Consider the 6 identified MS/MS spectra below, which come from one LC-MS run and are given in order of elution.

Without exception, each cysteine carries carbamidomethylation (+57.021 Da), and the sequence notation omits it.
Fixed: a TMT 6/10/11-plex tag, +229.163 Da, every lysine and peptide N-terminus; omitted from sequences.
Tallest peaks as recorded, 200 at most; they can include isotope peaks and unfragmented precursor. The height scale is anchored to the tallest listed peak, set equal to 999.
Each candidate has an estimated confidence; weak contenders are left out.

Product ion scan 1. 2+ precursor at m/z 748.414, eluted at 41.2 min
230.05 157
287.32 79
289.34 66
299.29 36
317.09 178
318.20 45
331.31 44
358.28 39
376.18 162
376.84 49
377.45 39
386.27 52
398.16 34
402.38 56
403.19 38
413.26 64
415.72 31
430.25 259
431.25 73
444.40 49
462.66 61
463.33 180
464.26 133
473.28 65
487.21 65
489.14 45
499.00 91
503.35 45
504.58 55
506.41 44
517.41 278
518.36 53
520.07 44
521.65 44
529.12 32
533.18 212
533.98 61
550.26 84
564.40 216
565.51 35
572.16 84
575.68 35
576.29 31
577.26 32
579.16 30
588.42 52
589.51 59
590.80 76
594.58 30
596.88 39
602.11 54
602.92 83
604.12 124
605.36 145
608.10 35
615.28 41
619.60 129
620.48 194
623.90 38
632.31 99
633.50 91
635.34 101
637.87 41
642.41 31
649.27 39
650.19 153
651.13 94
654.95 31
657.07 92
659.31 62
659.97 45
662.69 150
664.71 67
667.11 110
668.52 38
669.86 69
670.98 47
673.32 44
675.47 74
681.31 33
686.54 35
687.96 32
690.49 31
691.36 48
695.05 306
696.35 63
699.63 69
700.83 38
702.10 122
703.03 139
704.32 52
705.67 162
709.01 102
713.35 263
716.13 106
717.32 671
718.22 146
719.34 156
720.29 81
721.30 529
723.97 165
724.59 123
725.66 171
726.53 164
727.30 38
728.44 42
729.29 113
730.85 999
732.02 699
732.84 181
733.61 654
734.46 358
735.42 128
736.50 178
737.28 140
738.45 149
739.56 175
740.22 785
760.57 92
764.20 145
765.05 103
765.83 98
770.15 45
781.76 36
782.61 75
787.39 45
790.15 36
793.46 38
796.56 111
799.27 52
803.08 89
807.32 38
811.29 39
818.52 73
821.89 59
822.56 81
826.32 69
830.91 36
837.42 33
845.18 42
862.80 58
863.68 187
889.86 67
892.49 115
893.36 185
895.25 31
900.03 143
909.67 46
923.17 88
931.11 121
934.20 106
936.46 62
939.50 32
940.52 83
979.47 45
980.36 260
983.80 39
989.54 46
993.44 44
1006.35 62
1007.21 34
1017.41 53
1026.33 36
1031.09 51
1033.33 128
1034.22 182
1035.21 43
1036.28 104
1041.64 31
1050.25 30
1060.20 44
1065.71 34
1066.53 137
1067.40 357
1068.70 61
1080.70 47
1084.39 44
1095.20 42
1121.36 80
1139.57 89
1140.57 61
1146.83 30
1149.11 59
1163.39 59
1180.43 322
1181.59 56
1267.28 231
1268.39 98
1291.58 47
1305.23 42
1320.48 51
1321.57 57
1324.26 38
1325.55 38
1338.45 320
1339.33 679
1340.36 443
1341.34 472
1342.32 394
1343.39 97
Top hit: SLSSCPATSK - 90%
Chemical formula: C57[13C]8H112N14[15N]2O21S
Assignments: 317.09 is b(1) | 376.18 is y(1) | 402.38 is a(2) | 430.25 is b(2) | 431.25 is b(2) M+1 | 463.33 is y(2) | 517.41 is b(3) | 518.36 is b(3) M+1 | 564.40 is y(3) | 565.51 is y(3) M+1 | 635.34 is y(4) | 739.56 is precursor-H2O++ | 740.22 is precursor-NH3++ | 764.20 is b(5) | 892.49 is y(6) | 979.47 is y(7) | 1033.33 is b(8) | 1066.53 is y(8)

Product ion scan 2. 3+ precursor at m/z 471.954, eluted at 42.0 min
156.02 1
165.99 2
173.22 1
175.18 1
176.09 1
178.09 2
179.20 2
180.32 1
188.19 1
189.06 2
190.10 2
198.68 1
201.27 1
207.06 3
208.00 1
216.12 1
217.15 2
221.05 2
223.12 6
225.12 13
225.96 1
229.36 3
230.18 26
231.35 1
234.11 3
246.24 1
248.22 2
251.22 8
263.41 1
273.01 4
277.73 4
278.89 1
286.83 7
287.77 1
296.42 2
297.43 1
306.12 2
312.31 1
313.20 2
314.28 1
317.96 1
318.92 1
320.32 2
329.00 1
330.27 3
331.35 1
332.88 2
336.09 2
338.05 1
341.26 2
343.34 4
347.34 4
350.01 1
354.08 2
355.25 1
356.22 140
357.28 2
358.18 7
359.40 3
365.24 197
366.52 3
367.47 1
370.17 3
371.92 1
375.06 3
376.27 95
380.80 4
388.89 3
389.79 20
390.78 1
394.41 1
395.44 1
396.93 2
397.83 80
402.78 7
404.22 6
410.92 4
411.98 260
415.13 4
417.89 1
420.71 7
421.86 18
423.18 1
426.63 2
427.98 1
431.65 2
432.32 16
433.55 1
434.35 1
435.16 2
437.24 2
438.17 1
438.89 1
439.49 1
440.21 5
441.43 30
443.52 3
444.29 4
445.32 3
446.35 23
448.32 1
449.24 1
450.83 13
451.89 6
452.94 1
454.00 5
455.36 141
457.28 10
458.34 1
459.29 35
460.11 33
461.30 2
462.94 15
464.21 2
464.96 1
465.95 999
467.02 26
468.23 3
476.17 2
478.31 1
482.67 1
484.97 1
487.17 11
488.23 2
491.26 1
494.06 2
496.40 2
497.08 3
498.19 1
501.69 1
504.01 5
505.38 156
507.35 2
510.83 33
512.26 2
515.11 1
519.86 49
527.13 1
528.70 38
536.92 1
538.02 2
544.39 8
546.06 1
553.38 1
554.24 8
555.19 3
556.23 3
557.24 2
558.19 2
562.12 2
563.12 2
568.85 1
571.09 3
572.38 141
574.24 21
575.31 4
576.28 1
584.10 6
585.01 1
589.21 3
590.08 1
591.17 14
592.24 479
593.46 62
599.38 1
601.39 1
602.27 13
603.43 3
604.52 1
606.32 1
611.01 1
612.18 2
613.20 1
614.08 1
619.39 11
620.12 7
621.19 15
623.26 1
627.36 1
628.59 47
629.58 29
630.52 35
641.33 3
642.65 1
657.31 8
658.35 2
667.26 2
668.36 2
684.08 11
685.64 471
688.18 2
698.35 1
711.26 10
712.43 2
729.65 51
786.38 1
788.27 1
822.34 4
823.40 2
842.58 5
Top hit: QTLLHSEK - 99%
Chemical formula: C57[13C]8H110N14[15N]2O18
Assignments: 230.18 is b(2)++ | 356.22 is y(4)-H2O++ | 365.24 is y(4)++ | 376.27 is y(1) | 411.98 is b(5)++ | 441.43 is b(2)-H2O | 446.35 is b(6)-H2O++ | 455.36 is b(6)++ | 459.29 is b(2) | 465.95 is precursor-H2O+++ | 505.38 is y(2) | 510.83 is b(7)-H2O++ | 528.70 is y(7)++ | 572.38 is b(3) | 592.24 is y(3) | 685.64 is b(4)

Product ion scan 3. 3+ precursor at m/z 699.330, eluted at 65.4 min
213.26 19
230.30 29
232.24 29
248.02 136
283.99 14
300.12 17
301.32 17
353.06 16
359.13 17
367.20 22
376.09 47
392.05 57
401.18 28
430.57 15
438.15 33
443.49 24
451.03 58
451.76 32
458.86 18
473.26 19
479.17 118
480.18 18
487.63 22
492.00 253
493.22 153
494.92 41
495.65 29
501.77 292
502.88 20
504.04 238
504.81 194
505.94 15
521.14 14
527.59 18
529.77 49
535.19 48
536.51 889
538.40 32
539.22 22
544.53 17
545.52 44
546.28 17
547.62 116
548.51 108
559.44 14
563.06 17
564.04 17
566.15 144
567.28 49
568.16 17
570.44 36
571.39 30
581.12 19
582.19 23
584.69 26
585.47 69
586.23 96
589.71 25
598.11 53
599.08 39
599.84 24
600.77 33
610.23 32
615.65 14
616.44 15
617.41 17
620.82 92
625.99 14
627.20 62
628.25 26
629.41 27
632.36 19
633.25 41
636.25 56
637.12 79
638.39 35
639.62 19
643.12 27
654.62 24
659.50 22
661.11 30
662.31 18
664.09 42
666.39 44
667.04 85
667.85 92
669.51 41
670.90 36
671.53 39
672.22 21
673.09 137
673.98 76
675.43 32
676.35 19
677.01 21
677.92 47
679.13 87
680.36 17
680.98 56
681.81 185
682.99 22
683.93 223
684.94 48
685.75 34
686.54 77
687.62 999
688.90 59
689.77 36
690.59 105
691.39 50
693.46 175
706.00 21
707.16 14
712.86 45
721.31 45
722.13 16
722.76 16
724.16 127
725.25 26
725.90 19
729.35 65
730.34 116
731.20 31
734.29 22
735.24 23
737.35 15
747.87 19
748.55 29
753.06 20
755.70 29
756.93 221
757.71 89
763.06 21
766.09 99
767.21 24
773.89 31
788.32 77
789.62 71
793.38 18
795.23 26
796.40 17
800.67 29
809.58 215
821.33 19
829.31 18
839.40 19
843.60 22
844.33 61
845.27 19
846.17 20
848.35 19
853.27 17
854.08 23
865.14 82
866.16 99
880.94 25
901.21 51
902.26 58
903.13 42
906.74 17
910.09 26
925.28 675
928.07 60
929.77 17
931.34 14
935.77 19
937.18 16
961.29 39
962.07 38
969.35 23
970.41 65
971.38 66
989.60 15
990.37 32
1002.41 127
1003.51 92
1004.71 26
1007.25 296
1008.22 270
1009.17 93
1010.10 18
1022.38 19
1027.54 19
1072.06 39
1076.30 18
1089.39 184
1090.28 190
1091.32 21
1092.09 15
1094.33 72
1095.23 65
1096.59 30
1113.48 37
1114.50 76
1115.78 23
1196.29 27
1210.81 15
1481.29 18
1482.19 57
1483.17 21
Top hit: DLTGGDLTSPDASASSCGR - 99%
Chemical formula: C80[13C]4H139N24[15N]O35S
Assignments: 392.05 is y(3) | 479.17 is y(4) | 480.18 is y(4) M+1 | 501.77 is b(8)++ | 504.04 is y(10)++ | 536.51 is b(9)-H2O++ | 547.62 is y(11)++ | 566.15 is y(5) | 567.28 is y(5) M+1 | 637.12 is y(6) | 693.46 is precursor-H2O+++ | 724.16 is y(7) | 725.25 is y(7) M+1 | 730.34 is b(13)++ | 756.93 is b(14)-H2O++ | 766.09 is b(14)++ | 788.32 is b(6) | 795.23 is y(8) | 809.58 is b(15)++ | 1002.41 is b(8) | 1003.51 is b(8) M+1 | 1007.25 is y(10) | 1089.39 is b(9) | 1094.33 is y(11)

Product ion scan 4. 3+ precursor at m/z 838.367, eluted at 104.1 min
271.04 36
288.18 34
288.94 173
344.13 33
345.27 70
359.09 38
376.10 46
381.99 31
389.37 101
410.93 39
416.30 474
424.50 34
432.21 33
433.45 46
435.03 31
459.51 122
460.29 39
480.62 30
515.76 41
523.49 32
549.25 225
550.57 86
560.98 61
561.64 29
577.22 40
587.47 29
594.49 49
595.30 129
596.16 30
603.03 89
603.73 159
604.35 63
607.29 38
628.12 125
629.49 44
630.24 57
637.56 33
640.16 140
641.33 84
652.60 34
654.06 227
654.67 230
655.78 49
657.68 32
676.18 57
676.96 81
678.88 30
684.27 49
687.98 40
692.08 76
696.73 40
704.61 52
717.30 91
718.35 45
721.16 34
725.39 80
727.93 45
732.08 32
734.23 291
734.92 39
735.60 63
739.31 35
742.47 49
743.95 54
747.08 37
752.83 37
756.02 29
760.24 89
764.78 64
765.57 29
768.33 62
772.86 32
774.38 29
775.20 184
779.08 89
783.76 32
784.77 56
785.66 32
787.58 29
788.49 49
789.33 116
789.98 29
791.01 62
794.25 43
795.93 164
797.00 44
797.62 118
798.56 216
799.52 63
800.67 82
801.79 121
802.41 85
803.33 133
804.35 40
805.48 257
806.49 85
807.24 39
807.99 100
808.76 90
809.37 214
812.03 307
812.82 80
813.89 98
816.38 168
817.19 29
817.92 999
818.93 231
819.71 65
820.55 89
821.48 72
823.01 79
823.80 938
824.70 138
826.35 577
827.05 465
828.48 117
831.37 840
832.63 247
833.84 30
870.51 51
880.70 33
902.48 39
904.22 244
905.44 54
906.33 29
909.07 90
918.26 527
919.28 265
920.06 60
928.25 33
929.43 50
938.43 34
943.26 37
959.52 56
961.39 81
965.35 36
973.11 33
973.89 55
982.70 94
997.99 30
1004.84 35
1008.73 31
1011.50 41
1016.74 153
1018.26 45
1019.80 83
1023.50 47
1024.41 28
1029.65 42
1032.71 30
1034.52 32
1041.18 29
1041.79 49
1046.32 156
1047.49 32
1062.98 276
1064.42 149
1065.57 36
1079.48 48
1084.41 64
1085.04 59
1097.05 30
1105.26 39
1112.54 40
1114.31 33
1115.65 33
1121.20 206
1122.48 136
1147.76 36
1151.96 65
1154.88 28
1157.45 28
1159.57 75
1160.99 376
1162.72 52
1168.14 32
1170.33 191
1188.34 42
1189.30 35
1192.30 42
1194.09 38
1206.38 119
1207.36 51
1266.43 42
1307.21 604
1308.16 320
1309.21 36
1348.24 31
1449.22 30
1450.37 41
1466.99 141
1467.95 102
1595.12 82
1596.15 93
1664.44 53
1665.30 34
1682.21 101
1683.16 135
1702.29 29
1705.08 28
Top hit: ADPDFECGWCQSPGQCTLR - 99%
Chemical formula: C102[13C]4H158N29[15N]O35S3
Assignments: 288.18 is y(2) | 416.30 is y(7)++ or b(2) | 549.25 is y(4) | 603.73 is y(10)++ | 628.12 is b(4) | 654.67 is b(9)++ | 676.96 is y(5) | 734.23 is y(6) | 775.20 is b(5) | 789.33 is b(11)-H2O++ | 798.56 is b(11)++ | 805.48 is y(13)++ | 831.37 is y(7) | 904.22 is b(6) | 918.26 is y(8) | 919.28 is y(8) M+1 | 982.70 is b(15)++ | 1046.32 is y(9) or b(7)-H2O | 1062.98 is b(16)++ | 1064.42 is b(7) | 1065.57 is b(7) M+1 | 1121.20 is b(8) | 1160.99 is b(18)-H2O++ | 1170.33 is b(18)++ | 1206.38 is y(10) | 1207.36 is y(10) M+1 | 1307.21 is b(9) | 1308.16 is b(9) M+1

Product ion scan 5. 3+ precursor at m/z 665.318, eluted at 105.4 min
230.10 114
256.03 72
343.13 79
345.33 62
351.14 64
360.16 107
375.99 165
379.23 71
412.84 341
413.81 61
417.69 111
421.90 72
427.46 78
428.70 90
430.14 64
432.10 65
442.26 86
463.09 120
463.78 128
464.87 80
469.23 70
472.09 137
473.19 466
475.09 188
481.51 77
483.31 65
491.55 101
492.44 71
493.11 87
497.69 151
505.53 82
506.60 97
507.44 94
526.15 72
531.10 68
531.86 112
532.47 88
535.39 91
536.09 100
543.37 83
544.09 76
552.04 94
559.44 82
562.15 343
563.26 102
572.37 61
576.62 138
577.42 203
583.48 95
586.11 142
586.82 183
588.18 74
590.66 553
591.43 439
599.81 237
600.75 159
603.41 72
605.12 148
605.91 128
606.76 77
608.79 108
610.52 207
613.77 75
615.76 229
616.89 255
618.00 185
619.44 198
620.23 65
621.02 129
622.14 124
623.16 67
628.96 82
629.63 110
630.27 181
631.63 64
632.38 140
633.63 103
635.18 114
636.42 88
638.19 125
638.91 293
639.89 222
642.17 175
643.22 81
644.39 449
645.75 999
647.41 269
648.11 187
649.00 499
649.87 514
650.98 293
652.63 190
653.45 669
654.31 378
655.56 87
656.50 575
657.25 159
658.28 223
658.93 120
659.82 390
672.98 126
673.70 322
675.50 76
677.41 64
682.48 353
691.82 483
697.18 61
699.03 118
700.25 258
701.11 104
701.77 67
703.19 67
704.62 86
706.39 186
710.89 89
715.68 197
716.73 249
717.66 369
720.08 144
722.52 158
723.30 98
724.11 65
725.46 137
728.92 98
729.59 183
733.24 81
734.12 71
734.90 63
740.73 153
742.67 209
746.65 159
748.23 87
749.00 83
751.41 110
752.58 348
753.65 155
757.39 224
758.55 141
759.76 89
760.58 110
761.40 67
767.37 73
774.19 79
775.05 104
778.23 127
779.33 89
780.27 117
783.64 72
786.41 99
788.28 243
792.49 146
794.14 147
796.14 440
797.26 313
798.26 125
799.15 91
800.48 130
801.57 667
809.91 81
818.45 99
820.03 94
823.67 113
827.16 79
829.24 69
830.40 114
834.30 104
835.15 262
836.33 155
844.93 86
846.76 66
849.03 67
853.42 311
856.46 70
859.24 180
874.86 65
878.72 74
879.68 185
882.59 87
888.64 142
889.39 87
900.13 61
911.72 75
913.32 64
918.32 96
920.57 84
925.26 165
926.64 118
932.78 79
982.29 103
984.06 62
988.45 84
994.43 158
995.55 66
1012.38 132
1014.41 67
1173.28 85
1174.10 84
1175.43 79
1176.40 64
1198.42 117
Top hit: ACAPAGPASWFSSDGQR - 99%
Chemical formula: C83[13C]4H129N24[15N]O27S
Assignments: 360.16 is y(3) | 463.09 is b(8)++ | 475.09 is y(4) | 491.55 is y(8)++ | 506.60 is b(9)++ | 544.09 is y(5)-H2O | 562.15 is y(5) | 563.26 is y(5) M+1 | 590.66 is b(10)-H2O++ | 599.81 is b(10)++ | 649.00 is y(6) | 673.70 is b(11)++ | 700.25 is b(5) | 701.11 is b(5) M+1 | 716.73 is b(12)++ | 767.37 is y(15)++ | 796.14 is y(7) | 925.26 is b(8) | 982.29 is y(8) | 1012.38 is b(9) | 1198.42 is b(10)

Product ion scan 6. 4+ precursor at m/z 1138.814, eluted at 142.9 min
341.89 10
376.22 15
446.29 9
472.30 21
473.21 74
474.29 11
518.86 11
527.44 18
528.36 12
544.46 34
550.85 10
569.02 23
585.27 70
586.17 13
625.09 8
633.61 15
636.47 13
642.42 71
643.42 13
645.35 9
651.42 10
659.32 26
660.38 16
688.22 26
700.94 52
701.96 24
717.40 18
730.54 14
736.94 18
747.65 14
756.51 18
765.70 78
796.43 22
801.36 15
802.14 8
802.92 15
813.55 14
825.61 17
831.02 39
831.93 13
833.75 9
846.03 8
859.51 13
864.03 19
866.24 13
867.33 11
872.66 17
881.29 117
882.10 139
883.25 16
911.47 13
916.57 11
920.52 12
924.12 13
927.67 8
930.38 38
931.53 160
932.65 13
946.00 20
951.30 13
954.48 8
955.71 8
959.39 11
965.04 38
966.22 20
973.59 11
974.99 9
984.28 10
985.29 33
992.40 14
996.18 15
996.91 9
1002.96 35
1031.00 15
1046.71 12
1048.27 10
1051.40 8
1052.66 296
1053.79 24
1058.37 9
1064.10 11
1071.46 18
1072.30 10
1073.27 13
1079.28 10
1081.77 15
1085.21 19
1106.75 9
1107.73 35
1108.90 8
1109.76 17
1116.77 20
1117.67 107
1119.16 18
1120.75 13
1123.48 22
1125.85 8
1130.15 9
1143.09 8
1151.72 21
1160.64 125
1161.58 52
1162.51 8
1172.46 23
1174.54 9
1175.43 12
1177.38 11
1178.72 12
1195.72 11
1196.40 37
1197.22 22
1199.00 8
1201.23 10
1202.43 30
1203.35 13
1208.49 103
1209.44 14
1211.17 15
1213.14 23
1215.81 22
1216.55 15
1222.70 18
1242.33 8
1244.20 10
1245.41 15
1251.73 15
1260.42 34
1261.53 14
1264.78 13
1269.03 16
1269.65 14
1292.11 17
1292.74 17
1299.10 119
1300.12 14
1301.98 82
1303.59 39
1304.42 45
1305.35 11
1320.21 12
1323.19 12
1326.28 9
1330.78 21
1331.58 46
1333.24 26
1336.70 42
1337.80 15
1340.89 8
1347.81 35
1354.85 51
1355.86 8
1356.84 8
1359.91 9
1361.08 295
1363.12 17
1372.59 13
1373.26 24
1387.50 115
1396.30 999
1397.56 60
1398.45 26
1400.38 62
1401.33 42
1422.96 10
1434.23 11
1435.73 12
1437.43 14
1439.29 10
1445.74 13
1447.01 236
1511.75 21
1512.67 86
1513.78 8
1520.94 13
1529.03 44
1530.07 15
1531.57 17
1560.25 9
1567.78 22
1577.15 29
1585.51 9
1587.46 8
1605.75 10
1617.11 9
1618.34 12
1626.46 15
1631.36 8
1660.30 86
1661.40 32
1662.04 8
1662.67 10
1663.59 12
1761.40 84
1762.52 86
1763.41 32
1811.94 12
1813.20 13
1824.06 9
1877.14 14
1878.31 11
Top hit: IELPNSTSTEVEMTPSSEASEPVQNGNLSHNIEAADAPK - 99%
Chemical formula: C186[13C]8H313N49[15N]2O72S
Assignments: 472.30 is b(2) | 473.21 is y(2) | 474.29 is y(2) M+1 | 544.46 is y(3) | 585.27 is b(3) | 586.17 is b(3) M+1 | 659.32 is y(4) | 796.43 is b(5) | 881.29 is b(14)++ or y(15)-H2O++ | 930.38 is y(7) | 931.53 is y(25)+++ | 1052.66 is y(18)++ | 1160.64 is y(20)++ or b(20)++ | 1172.46 is b(9) | 1347.81 is y(24)++ | 1361.08 is y(37)+++ | 1396.30 is y(25)++ | 1447.01 is y(26)++ | 1511.75 is b(12)-H2O | 1512.67 is b(12)-NH3 or y(27)++ | 1567.78 is y(28)-H2O++

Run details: Species in the dataset: Homo sapiens and Mus musculus. Recorded for this sample: material: hippocampus; tmt channels: Ubqln2 knockout and wild type littermates mixed; method: TMT10-plex SPS-MS3, Orbitrap Fusion; fraction: 9. Digestion of the proteins employed trypsin. Ions fragmented via CID. Fragment m/z values are accurate only to about 0.5.